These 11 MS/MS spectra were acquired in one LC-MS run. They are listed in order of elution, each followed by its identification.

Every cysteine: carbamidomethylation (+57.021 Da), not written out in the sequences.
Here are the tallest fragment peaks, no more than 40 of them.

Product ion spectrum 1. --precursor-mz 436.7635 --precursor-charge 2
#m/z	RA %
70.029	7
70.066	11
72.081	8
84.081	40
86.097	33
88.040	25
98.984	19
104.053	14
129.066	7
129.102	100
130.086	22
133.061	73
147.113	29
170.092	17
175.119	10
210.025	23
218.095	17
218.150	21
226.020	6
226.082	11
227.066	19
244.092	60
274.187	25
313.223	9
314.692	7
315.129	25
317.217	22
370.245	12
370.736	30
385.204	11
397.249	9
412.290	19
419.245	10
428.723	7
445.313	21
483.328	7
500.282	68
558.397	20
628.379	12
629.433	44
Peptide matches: {"DQAIKVAK": "99%"}
Fragment assignments: 147.113 [y1], 218.150 [y2], 317.217 [y3], 445.313 [y4], 558.397 [y5], 629.433 [y6], 244.092 [b2], 315.129 [b3], 129.102 [y1-18], 130.086 [y1-17], 370.736 [y7-17^2+], 226.082 [b2-18], 227.066 [b2-17], 88.040 [a1], 313.223 [internal AIK], 412.290 [internal AIKV], 72.081 [Imm-V], 84.081 [Imm-K-17], 86.097 [Imm-L/I]

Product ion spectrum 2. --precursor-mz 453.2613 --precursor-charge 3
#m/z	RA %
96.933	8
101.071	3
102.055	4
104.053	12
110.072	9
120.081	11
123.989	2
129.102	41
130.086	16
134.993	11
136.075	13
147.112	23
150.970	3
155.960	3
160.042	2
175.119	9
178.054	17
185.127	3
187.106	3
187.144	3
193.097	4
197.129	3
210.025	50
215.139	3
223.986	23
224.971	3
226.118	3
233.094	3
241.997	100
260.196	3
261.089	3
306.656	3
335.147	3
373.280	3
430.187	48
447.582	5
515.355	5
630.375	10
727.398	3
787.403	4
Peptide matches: {"KDQKEVDAALLK": "90%"}
Fragment assignments: 147.112 [y1], 260.196 [y2], 373.280 [y3], 187.144 [y3^2+], 515.355 [y5], 630.375 [y6], 129.102 [y1-18], 130.086 [y1-17], 226.118 [b2-18], 306.656 [b5-17^2+], 447.582 [precursor-17^3+], 101.071 [Imm-Q], 102.055 [Imm-E]

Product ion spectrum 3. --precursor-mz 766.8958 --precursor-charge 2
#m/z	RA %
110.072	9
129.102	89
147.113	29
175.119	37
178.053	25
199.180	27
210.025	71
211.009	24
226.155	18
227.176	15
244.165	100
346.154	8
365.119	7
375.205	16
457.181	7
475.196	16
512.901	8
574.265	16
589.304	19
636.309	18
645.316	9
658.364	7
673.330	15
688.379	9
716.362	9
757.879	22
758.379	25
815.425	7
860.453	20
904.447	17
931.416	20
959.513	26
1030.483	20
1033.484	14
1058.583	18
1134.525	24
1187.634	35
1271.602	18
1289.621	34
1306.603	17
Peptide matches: {"CGKEVVEEVKMPK": "99%"}
Fragment assignments: 147.113 [y1], 244.165 [y2], 375.205 [y3], 860.453 [y7], 959.513 [y8], 1058.583 [y9], 1187.634 [y10], 658.364 [y11^2+], 346.154 [b3], 475.196 [b4], 574.265 [b5], 673.330 [b6], 931.416 [b8], 1030.483 [b9], 1289.621 [b11], 645.316 [b11^2+], 129.102 [y1-18], 226.155 [y2-18], 457.181 [b4-18], 1271.602 [b11-18], 636.309 [b11-18^2+], 758.379 [precursor-17^2+]

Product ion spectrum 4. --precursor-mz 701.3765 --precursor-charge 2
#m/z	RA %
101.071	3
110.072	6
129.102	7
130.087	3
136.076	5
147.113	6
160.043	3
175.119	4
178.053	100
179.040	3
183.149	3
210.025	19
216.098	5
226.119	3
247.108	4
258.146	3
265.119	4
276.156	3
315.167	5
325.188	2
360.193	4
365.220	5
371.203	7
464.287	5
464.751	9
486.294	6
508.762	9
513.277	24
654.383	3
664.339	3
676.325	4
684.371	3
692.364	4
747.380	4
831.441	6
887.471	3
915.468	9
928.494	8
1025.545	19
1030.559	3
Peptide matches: {"SQVISQLEDARR": "90%"}
Fragment assignments: 175.119 [y1], 887.471 [y7], 216.098 [b2], 315.167 [b3], 371.203 [y6-18^2+], 692.364 [precursor-18^2+], 101.071 [Imm-Q]

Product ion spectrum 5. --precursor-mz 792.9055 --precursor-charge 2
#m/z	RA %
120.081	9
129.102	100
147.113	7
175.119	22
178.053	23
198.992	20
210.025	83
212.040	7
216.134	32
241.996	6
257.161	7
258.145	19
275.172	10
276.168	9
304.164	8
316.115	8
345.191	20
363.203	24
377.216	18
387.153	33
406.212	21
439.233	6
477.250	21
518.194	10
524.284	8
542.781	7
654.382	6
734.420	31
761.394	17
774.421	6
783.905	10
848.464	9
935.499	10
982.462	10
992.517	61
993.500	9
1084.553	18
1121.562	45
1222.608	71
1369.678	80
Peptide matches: {"SKFTEGSNPLFTTR": "99%"}
Fragment assignments: 175.119 [y1], 276.168 [y2], 377.216 [y3], 524.284 [y4], 734.420 [y6], 848.464 [y7], 935.499 [y8], 992.517 [y9], 1121.562 [y10], 1222.608 [y11], 1369.678 [y12], 216.134 [b2], 363.203 [b3], 345.191 [b3-18], 783.905 [precursor-18^2+], 120.081 [Imm-F]

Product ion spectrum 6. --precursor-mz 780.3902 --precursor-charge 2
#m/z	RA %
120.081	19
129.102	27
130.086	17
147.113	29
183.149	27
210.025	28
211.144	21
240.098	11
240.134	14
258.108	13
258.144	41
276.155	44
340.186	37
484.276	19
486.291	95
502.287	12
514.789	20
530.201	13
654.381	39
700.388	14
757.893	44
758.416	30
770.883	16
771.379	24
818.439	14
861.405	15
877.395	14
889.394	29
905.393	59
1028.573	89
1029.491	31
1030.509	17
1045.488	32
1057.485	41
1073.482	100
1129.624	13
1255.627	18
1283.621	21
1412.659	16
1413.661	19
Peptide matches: {"(ac)-MEQTPITDAEKVR": "90%"}
Fragment assignments: 818.439 [y7], 1028.573 [y9], 514.789 [y9^2+], 1129.624 [y10], 771.379 [precursor-18^2+]

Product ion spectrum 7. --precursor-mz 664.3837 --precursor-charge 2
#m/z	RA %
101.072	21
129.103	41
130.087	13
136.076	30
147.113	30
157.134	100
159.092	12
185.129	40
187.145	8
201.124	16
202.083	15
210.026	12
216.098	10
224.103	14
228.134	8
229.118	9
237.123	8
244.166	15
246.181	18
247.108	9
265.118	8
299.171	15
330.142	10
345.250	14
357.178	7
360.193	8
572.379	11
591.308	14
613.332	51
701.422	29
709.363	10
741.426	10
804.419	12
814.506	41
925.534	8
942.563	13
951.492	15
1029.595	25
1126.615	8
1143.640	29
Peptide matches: {"AINSQLENIVVK": "99%"}
Fragment assignments: 147.113 [y1], 246.181 [y2], 345.250 [y3], 572.379 [y5], 701.422 [y6], 814.506 [y7], 942.563 [y8], 1029.595 [y9], 1143.640 [y10], 185.129 [b2], 299.171 [b3], 129.103 [y1-18], 130.087 [y1-17], 925.534 [y8-17], 1126.615 [y10-17], 157.134 [a2], 202.083 [internal NS], 216.098 [internal SQ], 228.134 [internal IN], 330.142 [internal NSQ], 357.178 [internal LEN], 101.072 [Imm-Q]

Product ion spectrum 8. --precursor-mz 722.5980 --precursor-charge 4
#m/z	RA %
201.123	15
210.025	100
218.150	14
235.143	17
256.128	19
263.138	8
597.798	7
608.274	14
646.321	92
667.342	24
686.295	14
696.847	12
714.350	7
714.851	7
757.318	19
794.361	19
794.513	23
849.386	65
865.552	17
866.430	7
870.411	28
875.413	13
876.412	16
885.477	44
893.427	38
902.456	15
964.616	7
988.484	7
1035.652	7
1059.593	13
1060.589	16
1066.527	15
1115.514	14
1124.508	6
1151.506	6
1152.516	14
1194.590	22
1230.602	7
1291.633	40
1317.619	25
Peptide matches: {"QQHDVWVPASPSYTPPGAVIAGHDSDR": "90%"}
Fragment assignments: 686.295 [y6], 757.318 [y7], 870.411 [y8], 1194.590 [y12], 597.798 [y12^2+], 1291.633 [y13], 646.321 [y13^2+], 696.847 [y14^2+], 608.274 [b5], 794.361 [b6], 893.427 [b7], 875.413 [b7-18], 876.412 [b7-17], 256.128 [internal PAS]

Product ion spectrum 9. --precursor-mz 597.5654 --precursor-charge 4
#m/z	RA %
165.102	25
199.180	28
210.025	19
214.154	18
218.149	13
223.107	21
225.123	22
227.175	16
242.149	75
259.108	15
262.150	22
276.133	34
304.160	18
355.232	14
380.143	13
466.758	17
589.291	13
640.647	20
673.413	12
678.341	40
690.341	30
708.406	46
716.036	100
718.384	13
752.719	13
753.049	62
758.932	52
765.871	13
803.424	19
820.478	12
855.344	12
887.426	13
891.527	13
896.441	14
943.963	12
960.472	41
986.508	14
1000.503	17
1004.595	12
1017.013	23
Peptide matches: {"IQLLEEDLERSEERLGSATAK": "90%"}
Fragment assignments: 218.149 [y2], 466.758 [y9^2+], 960.472 [y17^2+], 640.647 [y17^3+], 1017.013 [y18^2+], 678.341 [y18^3+], 716.036 [y19^3+], 242.149 [b2], 355.232 [b3], 887.426 [y16-17^2+], 225.123 [b2-17], 214.154 [a2], 199.180 [internal LL-28], 227.175 [internal LL]

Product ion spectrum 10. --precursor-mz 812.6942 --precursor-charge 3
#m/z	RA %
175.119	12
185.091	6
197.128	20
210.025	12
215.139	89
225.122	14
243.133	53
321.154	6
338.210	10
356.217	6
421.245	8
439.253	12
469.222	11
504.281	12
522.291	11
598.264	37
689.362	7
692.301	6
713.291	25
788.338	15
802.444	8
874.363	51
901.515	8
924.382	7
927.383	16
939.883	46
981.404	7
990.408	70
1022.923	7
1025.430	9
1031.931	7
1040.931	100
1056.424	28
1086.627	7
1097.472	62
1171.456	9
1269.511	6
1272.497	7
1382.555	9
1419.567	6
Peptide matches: {"ELLTTMGDRFTDEDVDEMYR": "99%"}
Fragment assignments: 175.119 [y1], 469.222 [y3], 598.264 [y4], 713.291 [y5], 927.383 [y7], 1056.424 [y8], 1171.456 [y9], 1272.497 [y10], 1419.567 [y11], 788.338 [y12^2+], 874.363 [y14^2+], 939.883 [y15^2+], 990.408 [y16^2+], 1040.931 [y17^2+], 1097.472 [y18^2+], 243.133 [b2], 356.217 [b3], 321.154 [y2-17], 981.404 [y16-18^2+], 1031.931 [y17-18^2+], 225.122 [b2-18], 338.210 [b3-18], 439.253 [b4-18], 215.139 [a2]

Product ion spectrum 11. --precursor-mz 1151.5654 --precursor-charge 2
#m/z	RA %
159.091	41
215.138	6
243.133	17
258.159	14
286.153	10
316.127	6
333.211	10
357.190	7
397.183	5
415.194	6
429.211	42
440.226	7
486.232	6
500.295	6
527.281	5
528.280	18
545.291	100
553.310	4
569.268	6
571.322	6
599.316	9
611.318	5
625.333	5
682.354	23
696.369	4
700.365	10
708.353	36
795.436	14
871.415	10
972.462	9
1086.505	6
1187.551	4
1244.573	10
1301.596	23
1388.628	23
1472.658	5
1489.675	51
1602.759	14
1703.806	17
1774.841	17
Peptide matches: {"RLEWVASISSGGSTYYPDSVK": "90%"}
Fragment assignments: 333.211 [y3], 545.291 [y5], 708.353 [y6], 871.415 [y7], 972.462 [y8], 527.281 [y5-18], 357.190 [internal WVA], 397.183 [internal EWV-18], 415.194 [internal EWV], 429.211 [internal LEW], 486.232 [internal EWVA], 528.280 [internal LEWV], 159.091 [Imm-W]

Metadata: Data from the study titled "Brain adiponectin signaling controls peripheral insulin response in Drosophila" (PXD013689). The sample was sourced from Drosophila melanogaster. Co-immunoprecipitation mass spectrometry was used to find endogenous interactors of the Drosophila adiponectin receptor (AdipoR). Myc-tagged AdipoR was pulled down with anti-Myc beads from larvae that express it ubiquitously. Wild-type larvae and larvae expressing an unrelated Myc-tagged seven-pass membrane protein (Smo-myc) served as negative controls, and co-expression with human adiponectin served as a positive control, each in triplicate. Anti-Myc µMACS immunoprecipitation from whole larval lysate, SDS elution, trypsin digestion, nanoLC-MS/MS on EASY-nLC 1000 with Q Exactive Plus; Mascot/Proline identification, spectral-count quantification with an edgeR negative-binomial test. Sample conditions: material: whole larvae lysate; extract: anti-Myc immunoprecipitation. Digestion enzyme: trypsin.